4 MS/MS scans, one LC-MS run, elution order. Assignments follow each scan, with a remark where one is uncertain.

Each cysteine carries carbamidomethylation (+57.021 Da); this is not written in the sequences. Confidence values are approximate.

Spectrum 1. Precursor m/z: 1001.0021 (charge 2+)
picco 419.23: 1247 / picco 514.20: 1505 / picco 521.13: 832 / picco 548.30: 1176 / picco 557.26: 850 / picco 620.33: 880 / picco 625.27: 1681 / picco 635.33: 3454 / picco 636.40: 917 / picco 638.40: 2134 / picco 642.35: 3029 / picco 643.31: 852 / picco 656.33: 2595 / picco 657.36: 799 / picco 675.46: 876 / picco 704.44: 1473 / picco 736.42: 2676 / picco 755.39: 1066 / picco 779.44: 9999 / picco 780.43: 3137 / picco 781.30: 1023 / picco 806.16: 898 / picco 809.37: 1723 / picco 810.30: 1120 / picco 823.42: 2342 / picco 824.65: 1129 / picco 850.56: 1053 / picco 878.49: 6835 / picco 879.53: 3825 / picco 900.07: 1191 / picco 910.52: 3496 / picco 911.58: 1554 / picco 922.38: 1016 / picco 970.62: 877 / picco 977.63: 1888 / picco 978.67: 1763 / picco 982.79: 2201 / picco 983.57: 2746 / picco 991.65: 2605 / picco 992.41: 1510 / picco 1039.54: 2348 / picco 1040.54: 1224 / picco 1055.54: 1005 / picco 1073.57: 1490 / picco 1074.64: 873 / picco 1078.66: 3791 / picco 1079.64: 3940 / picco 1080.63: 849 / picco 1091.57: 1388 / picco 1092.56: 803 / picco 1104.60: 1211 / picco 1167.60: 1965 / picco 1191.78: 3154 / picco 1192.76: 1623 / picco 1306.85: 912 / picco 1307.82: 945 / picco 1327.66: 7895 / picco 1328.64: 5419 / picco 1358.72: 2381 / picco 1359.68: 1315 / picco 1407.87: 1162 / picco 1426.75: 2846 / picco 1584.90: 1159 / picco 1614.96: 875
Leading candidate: VFGSSDTDITVVHQQGPGR with an M+1 precursor (0.99)
Share of listed intensity explained: 42%
Bond coverage: 10 of 18
Neutral mass: 1999.990 Da (M+1 peak)
Residues whose order the peaks leave open: V1-D6, G16-R19
Peak identities:
picco 419.23: 1247 ? / picco 514.20: 1505 y5+ / picco 521.13: 832 ? / picco 548.30: 1176 ? / picco 557.26: 850 ? / picco 620.33: 880 ? / picco 625.27: 1681 ? / picco 635.33: 3454 ? / picco 636.40: 917 ? / picco 638.40: 2134 ? / picco 642.35: 3029 y6+ / picco 643.31: 852 y6+ isotope / picco 656.33: 2595 ? / picco 657.36: 799 ? / picco 675.46: 876 ? / picco 704.44: 1473 y13++ / picco 736.42: 2676 ? / picco 755.39: 1066 ? / picco 779.44: 9999 y7+ / picco 780.43: 3137 y7+ isotope / picco 781.30: 1023 ? / picco 806.16: 898 ? / picco 809.37: 1723 b8+ / picco 810.30: 1120 b8+ isotope / picco 823.42: 2342 ? / picco 824.65: 1129 ? / picco 850.56: 1053 ? / picco 878.49: 6835 y8+ / picco 879.53: 3825 y8+ isotope / picco 900.07: 1191 ? / picco 910.52: 3496 ? / picco 911.58: 1554 ? / picco 922.38: 1016 b9+ / picco 970.62: 877 ? / picco 977.63: 1888 y9+ / picco 978.67: 1763 ? / picco 982.79: 2201 ? / picco 983.57: 2746 ? / picco 991.65: 2605 precursor-H2O++ / picco 992.41: 1510 ? / picco 1039.54: 2348 ? / picco 1040.54: 1224 ? / picco 1055.54: 1005 ? / picco 1073.57: 1490 ? / picco 1074.64: 873 ? / picco 1078.66: 3791 y10+ / picco 1079.64: 3940 ? / picco 1080.63: 849 ? / picco 1091.57: 1388 ? / picco 1092.56: 803 ? / picco 1104.60: 1211 b11-H2O+ / picco 1167.60: 1965 ? / picco 1191.78: 3154 y11+ / picco 1192.76: 1623 y11+ isotope / picco 1306.85: 912 y12+ / picco 1307.82: 945 ? / picco 1327.66: 7895 ? / picco 1328.64: 5419 ? / picco 1358.72: 2381 b13+ / picco 1359.68: 1315 b13+ isotope / picco 1407.87: 1162 y13+ / picco 1426.75: 2846 ? / picco 1584.90: 1159 ? / picco 1614.96: 875 b15+

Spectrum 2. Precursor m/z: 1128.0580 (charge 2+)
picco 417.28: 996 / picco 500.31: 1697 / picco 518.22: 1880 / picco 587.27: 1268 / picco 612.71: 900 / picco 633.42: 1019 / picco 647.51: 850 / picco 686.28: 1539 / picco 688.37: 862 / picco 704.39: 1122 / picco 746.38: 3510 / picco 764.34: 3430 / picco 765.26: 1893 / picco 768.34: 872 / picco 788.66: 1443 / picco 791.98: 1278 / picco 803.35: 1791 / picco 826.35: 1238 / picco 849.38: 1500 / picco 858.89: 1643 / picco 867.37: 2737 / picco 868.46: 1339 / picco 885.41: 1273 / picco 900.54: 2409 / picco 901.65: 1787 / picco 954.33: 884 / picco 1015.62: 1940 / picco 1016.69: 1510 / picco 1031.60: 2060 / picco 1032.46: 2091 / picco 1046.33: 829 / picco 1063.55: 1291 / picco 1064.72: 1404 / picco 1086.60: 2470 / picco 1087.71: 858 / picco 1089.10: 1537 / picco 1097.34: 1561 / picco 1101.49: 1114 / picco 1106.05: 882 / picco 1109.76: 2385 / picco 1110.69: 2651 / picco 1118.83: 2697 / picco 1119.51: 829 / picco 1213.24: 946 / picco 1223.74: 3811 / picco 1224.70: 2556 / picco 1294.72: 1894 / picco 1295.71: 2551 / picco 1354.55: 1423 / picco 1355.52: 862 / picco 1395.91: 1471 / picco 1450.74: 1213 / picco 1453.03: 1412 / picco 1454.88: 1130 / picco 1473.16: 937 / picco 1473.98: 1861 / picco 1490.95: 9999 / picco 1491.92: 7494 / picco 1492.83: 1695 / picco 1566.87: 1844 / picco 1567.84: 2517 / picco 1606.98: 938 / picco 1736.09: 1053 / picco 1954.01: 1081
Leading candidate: VFTGDEDPVAHADIVTTTTHK with an M+1 precursor (0.99)
Share of listed intensity explained: 48%
Bond coverage: 8 of 20
Neutral mass: 2254.101 Da (M+1 peak)
Residues whose order the peaks leave open: V1-D7, P8-V9, I14-V15, T17-K21
Peak identities:
picco 417.28: 996 ? / picco 500.31: 1697 ? / picco 518.22: 1880 ? / picco 587.27: 1268 y5+ / picco 612.71: 900 ? / picco 633.42: 1019 ? / picco 647.51: 850 ? / picco 686.28: 1539 ? / picco 688.37: 862 y6+ / picco 704.39: 1122 ? / picco 746.38: 3510 b7-H2O+ / picco 764.34: 3430 b7+ / picco 765.26: 1893 b7+ isotope / picco 768.34: 872 ? / picco 788.66: 1443 ? / picco 791.98: 1278 ? / picco 803.35: 1791 ? / picco 826.35: 1238 ? / picco 849.38: 1500 ? / picco 858.89: 1643 ? / picco 867.37: 2737 ? / picco 868.46: 1339 ? / picco 885.41: 1273 ? / picco 900.54: 2409 y8+ / picco 901.65: 1787 y8+ isotope / picco 954.33: 884 ? / picco 1015.62: 1940 y9+ / picco 1016.69: 1510 y9+ isotope / picco 1031.60: 2060 b10+ / picco 1032.46: 2091 ? / picco 1046.33: 829 ? / picco 1063.55: 1291 ? / picco 1064.72: 1404 ? / picco 1086.60: 2470 y10+ / picco 1087.71: 858 y10+ isotope / picco 1089.10: 1537 ? / picco 1097.34: 1561 ? / picco 1101.49: 1114 ? / picco 1106.05: 882 ? / picco 1109.76: 2385 ? / picco 1110.69: 2651 ? / picco 1118.83: 2697 precursor-H2O++ / picco 1119.51: 829 ? / picco 1213.24: 946 ? / picco 1223.74: 3811 y11+ / picco 1224.70: 2556 y11+ isotope / picco 1294.72: 1894 y12+ / picco 1295.71: 2551 ? / picco 1354.55: 1423 b13+ / picco 1355.52: 862 b13+ isotope / picco 1395.91: 1471 ? / picco 1450.74: 1213 ? / picco 1453.03: 1412 ? / picco 1454.88: 1130 ? / picco 1473.16: 937 ? / picco 1473.98: 1861 ? / picco 1490.95: 9999 y14+ / picco 1491.92: 7494 y14+ isotope / picco 1492.83: 1695 ? / picco 1566.87: 1844 b15+ / picco 1567.84: 2517 ? / picco 1606.98: 938 ? / picco 1736.09: 1053 ? / picco 1954.01: 1081 ?

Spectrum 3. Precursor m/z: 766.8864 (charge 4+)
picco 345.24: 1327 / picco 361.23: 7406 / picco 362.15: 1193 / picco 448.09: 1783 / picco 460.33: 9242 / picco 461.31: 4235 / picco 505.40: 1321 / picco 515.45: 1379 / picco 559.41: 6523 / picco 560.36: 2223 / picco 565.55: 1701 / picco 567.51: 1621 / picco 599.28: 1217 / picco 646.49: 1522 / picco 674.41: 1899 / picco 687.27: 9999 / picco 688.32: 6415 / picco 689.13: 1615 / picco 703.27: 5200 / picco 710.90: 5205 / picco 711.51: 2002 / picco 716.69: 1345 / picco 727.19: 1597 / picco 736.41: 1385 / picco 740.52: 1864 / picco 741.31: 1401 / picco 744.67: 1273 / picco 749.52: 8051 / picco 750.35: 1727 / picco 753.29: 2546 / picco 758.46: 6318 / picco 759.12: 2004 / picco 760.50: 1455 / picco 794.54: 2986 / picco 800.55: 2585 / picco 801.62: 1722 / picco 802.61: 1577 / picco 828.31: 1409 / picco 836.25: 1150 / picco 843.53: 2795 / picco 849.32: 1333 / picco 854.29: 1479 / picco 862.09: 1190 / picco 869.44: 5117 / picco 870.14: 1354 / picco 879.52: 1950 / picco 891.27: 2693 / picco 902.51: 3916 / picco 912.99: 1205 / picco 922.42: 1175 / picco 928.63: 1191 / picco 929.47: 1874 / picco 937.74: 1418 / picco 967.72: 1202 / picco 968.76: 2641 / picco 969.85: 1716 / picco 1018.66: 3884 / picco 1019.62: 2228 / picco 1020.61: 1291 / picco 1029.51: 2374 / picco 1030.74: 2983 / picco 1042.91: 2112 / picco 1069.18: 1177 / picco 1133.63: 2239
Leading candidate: AEGHSPM[Oxidation]LAACDLQRPNAVTQLQVVGER with an M+1 precursor (0.45); else AEGHSPM[Oxidation]LAACDLQRPN[Deamidated]AVTQLQVVGER (0.35); else AEGHSPM[Oxidation]LAACDLQ[Deamidated]RPNAVTQLQVVGER (0.10)
The extra dalton could be deamidation or an isotope peak.
Neutral mass: 3063.516 Da (M+1 peak)
Peak identities, taking the likeliest candidate:
picco 345.24: 1327 ? / picco 361.23: 7406 y3+ / picco 362.15: 1193 y3+ isotope / picco 448.09: 1783 ? / picco 460.33: 9242 y4+ / picco 461.31: 4235 ? / picco 505.40: 1321 ? / picco 515.45: 1379 y9++ / picco 559.41: 6523 y5+ / picco 560.36: 2223 y5+ isotope / picco 565.55: 1701 ? / picco 567.51: 1621 ? / picco 599.28: 1217 ? / picco 646.49: 1522 ? / picco 674.41: 1899 ? / picco 687.27: 9999 y6+ / picco 688.32: 6415 ? / picco 689.13: 1615 ? / picco 703.27: 5200 ? / picco 710.90: 5205 ? / picco 711.51: 2002 ? / picco 716.69: 1345 ? / picco 727.19: 1597 ? / picco 736.41: 1385 ? / picco 740.52: 1864 b14-H2O++ / picco 741.31: 1401 ? / picco 744.67: 1273 ? / picco 749.52: 8051 b14++ / picco 750.35: 1727 ? / picco 753.29: 2546 ? / picco 758.46: 6318 ? / picco 759.12: 2004 ? / picco 760.50: 1455 ? / picco 794.54: 2986 ? / picco 800.55: 2585 y7+ / picco 801.62: 1722 y7+ isotope / picco 802.61: 1577 ? / picco 828.31: 1409 ? / picco 836.25: 1150 ? / picco 843.53: 2795 ? / picco 849.32: 1333 ? / picco 854.29: 1479 ? / picco 862.09: 1190 ? / picco 869.44: 5117 ? / picco 870.14: 1354 ? / picco 879.52: 1950 ? / picco 891.27: 2693 ? / picco 902.51: 3916 ? / picco 912.99: 1205 ? / picco 922.42: 1175 ? / picco 928.63: 1191 y8+ / picco 929.47: 1874 ? / picco 937.74: 1418 ? / picco 967.72: 1202 ? / picco 968.76: 2641 b18++ / picco 969.85: 1716 ? / picco 1018.66: 3884 ? / picco 1019.62: 2228 ? / picco 1020.61: 1291 ? / picco 1029.51: 2374 y9+ / picco 1030.74: 2983 ? / picco 1042.91: 2112 ? / picco 1069.18: 1177 ? / picco 1133.63: 2239 ?

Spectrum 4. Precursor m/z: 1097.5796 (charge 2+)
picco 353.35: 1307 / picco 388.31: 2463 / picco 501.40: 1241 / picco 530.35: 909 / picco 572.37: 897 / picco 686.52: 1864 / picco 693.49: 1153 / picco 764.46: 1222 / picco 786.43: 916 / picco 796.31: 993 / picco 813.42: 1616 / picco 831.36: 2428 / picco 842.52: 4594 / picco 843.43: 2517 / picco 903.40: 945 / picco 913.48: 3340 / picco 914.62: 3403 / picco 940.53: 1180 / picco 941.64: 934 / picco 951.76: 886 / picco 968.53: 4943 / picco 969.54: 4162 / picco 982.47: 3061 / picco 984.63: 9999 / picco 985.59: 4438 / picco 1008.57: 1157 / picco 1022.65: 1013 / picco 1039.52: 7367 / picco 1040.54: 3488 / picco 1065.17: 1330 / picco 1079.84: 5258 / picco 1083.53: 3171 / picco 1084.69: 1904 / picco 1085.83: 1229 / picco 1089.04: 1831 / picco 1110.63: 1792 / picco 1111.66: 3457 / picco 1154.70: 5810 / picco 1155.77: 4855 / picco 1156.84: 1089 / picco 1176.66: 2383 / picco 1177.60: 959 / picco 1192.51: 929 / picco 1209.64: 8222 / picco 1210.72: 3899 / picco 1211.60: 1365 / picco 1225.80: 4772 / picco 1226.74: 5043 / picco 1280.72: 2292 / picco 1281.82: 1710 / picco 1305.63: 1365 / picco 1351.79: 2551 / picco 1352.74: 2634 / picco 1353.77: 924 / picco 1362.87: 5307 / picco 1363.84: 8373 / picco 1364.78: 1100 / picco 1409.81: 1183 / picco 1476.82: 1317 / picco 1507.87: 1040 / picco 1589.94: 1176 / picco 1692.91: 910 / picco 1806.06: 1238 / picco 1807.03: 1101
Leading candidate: MVASSGANLHAAVAAGVNALSGPK with an M+1 precursor (0.95); else MVASSGANLHAAVAAGVN[Deamidated]ALSGPK (0.05)
The extra dalton could be deamidation or an isotope peak.
Share of listed intensity explained: 66%
Bond coverage: 13 of 23
Neutral mass: 2193.145 Da (M+1 peak)
Residues whose order the peaks leave open: M1-V2, A3-A7, N8-L9, G16-V17, S21-K24
Peak identities, taking the likeliest candidate:
picco 353.35: 1307 ? / picco 388.31: 2463 y4+ / picco 501.40: 1241 y5+ / picco 530.35: 909 ? / picco 572.37: 897 y6+ / picco 686.52: 1864 y7+ / picco 693.49: 1153 ? / picco 764.46: 1222 ? / picco 786.43: 916 ? / picco 796.31: 993 ? / picco 813.42: 1616 b9-H2O+ / picco 831.36: 2428 b9+ / picco 842.52: 4594 y9+ / picco 843.43: 2517 y9+ isotope / picco 903.40: 945 ? / picco 913.48: 3340 y10+ / picco 914.62: 3403 ? / picco 940.53: 1180 a10+ / picco 941.64: 934 ? / picco 951.76: 886 ? / picco 968.53: 4943 b10+ / picco 969.54: 4162 ? / picco 982.47: 3061 y22++ / picco 984.63: 9999 y11+ / picco 985.59: 4438 y11+ isotope / picco 1008.57: 1157 ? / picco 1022.65: 1013 b11-NH3+ or y23-H2O++ / picco 1039.52: 7367 b11+ / picco 1040.54: 3488 b11+ isotope / picco 1065.17: 1330 ? / picco 1079.84: 5258 ? / picco 1083.53: 3171 y12+ / picco 1084.69: 1904 y12+ isotope / picco 1085.83: 1229 ? / picco 1089.04: 1831 ? / picco 1110.63: 1792 b12+ / picco 1111.66: 3457 ? / picco 1154.70: 5810 y13+ / picco 1155.77: 4855 y13+ isotope / picco 1156.84: 1089 ? / picco 1176.66: 2383 ? / picco 1177.60: 959 ? / picco 1192.51: 929 ? / picco 1209.64: 8222 b13+ / picco 1210.72: 3899 b13+ isotope / picco 1211.60: 1365 ? / picco 1225.80: 4772 y14+ / picco 1226.74: 5043 ? / picco 1280.72: 2292 b14+ / picco 1281.82: 1710 b14+ isotope / picco 1305.63: 1365 ? / picco 1351.79: 2551 b15+ / picco 1352.74: 2634 b15+ isotope / picco 1353.77: 924 ? / picco 1362.87: 5307 y15+ / picco 1363.84: 8373 ? / picco 1364.78: 1100 ? / picco 1409.81: 1183 ? / picco 1476.82: 1317 ? / picco 1507.87: 1040 b17+ / picco 1589.94: 1176 y17+ / picco 1692.91: 910 b19+ / picco 1806.06: 1238 b20+ / picco 1807.03: 1101 b20+ isotope

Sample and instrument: The sample analysed here came from Cutibacterium granulosum DSM 20700. enzyme=trypsin. Note that the data were acquired on Orbitrap Fusion Lumos with CID fragmentation. Fragment m/z values are accurate only to about 0.5.